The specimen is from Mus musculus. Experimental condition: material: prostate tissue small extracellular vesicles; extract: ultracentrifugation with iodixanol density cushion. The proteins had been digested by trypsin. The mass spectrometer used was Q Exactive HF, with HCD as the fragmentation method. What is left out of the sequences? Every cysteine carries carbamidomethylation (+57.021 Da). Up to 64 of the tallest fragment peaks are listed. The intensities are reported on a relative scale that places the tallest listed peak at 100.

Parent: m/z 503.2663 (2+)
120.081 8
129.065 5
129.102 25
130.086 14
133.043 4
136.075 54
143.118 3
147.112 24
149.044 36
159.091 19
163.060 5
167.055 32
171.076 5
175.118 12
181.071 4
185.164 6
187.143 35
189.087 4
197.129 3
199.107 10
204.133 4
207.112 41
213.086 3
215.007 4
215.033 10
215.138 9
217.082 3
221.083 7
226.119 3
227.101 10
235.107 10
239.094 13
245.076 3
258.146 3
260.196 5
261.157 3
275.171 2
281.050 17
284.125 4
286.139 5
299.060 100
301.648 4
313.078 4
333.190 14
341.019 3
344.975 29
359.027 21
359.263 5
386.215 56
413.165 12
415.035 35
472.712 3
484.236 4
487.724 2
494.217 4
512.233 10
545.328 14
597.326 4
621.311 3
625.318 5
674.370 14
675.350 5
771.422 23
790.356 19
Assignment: YAPEGEVLK [confident]
Bond coverage: 6 of 8 | Taxon: Mus musculus | Termini: one end was not made by the enzyme
Interpreted peaks: 147.112 (y1 +K); 260.196 (y2 +L); 359.263 (y3 +V); 545.328 (y5 +GE); 674.370 (y6 +E); 771.422 (y7 +P); 386.215 (y7++); 235.107 (b2 +YA); 129.102 (y1-H2O); 130.086 (y1-NH3); 207.112 (a2); 284.125 (internal PEG); 286.139 (internal GEV); 413.165 (internal PEGE); 512.233 (internal PEGEV); 625.318 (internal PEGEVL); 136.075 (Imm-Y)